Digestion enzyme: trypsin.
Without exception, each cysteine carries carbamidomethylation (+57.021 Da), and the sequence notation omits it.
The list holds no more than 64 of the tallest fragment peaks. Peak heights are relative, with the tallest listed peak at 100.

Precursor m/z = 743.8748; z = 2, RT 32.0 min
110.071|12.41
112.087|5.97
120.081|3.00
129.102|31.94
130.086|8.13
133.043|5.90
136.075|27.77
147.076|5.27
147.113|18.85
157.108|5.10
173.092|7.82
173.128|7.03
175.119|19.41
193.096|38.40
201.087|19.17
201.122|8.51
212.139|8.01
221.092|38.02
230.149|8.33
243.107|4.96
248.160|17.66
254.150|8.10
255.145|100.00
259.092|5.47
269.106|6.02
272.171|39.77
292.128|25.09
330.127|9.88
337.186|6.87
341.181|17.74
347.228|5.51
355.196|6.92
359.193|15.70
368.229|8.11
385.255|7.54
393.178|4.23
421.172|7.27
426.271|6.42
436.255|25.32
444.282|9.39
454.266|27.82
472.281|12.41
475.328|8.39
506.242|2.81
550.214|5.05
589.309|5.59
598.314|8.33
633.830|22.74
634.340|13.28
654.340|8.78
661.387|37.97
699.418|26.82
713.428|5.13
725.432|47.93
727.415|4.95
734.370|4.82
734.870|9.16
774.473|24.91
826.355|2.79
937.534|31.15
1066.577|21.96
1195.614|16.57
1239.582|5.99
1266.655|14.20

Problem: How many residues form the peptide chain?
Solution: Residue count: 13.

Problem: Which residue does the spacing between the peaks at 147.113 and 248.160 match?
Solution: The two peaks differ by 101.047; this matches threonine (T), residue mass 101.048.

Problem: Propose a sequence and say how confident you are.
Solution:
#1 GYAEEYLGEKVTK: high, 99%

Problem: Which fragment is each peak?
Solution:
y1-H2O 129.102
y1-NH3 130.086
imm Y 136.075
y1 147.113
AE-CO internal 173.092
VT-CO internal 173.128
a2 193.096
AE internal 201.087
VT internal 201.122
b2 221.092
y2-H2O 230.149
y2 248.160
EE internal 259.092
b3 292.128
AEE internal 330.127
y3 347.228
a4 393.178
b4 421.172
y4 475.328
b5 550.214
y10-H2O++ 589.309
y10++ 598.314
y11++ 633.830
y6 661.387
p-H2O++ 734.870
y7 774.473
b7 826.355
y8 937.534
y9 1066.577
y10 1195.614
b11 1239.582
y11 1266.655

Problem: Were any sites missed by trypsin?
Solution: The sequence shows 1: after K10.

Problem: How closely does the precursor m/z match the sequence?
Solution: Since the calculated m/z is 743.8748, the error works out to -0.1 ppm.

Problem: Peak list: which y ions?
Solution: y1, y2, y3, y4, y6, y7, y8, y9, y10 and y11.

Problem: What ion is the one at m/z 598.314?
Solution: The peak at m/z 598.314 is y10++: the last 10 residues (EEYLGEKVTK), charge 2+.